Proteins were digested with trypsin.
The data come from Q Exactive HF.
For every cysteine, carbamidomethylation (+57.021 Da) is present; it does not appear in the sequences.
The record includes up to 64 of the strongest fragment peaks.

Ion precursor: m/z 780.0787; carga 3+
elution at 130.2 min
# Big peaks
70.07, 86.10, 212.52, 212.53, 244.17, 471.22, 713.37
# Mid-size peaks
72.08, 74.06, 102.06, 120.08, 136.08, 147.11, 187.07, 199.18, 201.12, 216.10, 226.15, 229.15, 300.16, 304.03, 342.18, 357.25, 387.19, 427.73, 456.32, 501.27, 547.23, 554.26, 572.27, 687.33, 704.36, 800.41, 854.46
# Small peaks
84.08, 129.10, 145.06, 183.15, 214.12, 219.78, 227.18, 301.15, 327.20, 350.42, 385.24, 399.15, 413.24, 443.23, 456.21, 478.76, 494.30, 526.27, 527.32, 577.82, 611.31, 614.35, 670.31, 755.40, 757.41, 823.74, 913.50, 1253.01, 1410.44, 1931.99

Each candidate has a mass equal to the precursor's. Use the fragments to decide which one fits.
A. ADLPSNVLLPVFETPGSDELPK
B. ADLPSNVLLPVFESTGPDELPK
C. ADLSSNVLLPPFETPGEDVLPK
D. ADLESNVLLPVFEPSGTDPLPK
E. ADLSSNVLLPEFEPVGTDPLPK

C, peptide ADLSSNVLLPPFETPGEDVLPK. The counts of b and y ions that match are 6 for A, 7 for B, 15 for C, 6 for D and 11 for E.

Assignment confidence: 99%
Peak identities: 70.07 (imm. P) | 72.08 (imm. V) | 74.06 (y_1^2+) | 84.08 (imm. K-17) | 86.10 (imm. L/I) | 102.06 (imm. E) | 120.08 (imm. F) | 129.10 (y_1-18) | 147.11 (y_1) | 187.07 (b_2) | 199.18 (internal LL-28) | 201.12 (internal LS) | 214.12 (internal NV) | 226.15 (y_2-18) | 227.18 (internal LL) | 244.17 (y_2) | 300.16 (b_3) | 327.20 (internal NVL) | 342.18 (y_6-17^2+) | 357.25 (y_3) | 387.19 (b_4) | 399.15 (internal PGED) | 427.73 (y_8^2+) | 456.21 (b_5-18) | 456.32 (y_4) | 471.22 (internal PPFE) | 572.27 (internal PPFET) | 611.31 (internal PGEDVL) | 670.31 (b_7-17) | 687.33 (b_7) | 704.36 (y_13-18^2+) | 713.37 (y_13^2+) | 757.41 (y_7) | 800.41 (b_8) | 854.46 (y_8) | 913.50 (b_9)